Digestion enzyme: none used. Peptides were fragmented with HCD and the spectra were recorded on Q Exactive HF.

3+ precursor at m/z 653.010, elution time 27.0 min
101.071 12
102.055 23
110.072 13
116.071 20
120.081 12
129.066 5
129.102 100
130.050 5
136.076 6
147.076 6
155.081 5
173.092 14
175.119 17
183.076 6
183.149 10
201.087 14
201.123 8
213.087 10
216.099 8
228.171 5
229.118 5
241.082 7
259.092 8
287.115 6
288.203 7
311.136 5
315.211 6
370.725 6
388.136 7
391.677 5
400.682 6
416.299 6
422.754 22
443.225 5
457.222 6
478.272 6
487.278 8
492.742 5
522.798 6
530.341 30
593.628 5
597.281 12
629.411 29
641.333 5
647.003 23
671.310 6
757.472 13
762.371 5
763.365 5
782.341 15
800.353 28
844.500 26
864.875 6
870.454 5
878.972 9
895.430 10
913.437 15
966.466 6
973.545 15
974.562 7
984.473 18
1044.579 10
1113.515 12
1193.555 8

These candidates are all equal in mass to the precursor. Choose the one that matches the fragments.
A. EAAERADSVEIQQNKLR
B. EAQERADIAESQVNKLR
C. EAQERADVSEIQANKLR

Best fit: B

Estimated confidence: very strong, 99%
Ion assignments:
mz,ion
101.071,immonium Q
102.055,a1
173.092,a2
175.119,y1
183.076,b2-H2O
201.087,b2
201.123,DI-CO internal
216.099,SQ internal
229.118,DI internal
288.203,y2
311.136,b3-H2O
315.211,y5 2+
370.725,y6-NH3 2+
391.677,b7-H2O 2+
400.682,b7 2+
416.299,y3
422.754,y7 2+
457.222,b8 2+
478.272,y8-H2O 2+
487.278,y8 2+
492.742,b9 2+
522.798,y9 2+
530.341,y4
629.411,y5
647.003,precursor-H2O 3+
757.472,y6
782.341,b7-H2O
800.353,b7
844.500,y7
870.454,y15-NH3 2+
878.972,y15 2+
895.430,b8-H2O
913.437,b8
966.466,b9-H2O
973.545,y8
984.473,b9
1044.579,y9
1113.515,b10